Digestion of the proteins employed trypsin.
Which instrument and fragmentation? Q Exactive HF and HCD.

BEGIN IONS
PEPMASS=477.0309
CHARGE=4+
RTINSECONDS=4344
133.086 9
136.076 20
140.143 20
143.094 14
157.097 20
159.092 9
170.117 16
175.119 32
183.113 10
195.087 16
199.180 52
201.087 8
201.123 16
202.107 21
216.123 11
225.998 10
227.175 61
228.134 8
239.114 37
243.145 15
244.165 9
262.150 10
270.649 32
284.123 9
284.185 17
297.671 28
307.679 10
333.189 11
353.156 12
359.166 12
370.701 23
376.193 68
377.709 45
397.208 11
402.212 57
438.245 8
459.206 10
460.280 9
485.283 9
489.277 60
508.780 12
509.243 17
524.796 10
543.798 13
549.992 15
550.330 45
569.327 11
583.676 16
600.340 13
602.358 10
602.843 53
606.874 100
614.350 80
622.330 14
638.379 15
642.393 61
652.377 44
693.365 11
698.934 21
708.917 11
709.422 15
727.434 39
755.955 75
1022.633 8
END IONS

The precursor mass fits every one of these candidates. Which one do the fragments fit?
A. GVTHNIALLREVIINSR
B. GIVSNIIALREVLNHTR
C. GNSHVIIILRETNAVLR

Answer A: GVTHNIALLREVIINSR.

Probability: 99%
Fragment matches:
mz,ion
606.874,y10++
755.955,y13++
376.193,y3
227.175,internal-LL
642.393,y11++
489.277,y4
602.843,b11++
199.180,internal-LL-CO
550.330,y9++
652.377,b12++
239.114,internal-TH
175.119,y1
698.934,y12++
157.097,b2
509.243,b5
201.123,internal-VT
583.676,y15+++
709.422,b13++ 13C
549.992,y14+++
622.330,b6
353.156,internal-THN
359.166,y3-NH3
708.917,b13++
693.365,b7
602.358,y5
262.150,y2
183.113,internal-VT-H2O
228.134,internal-NI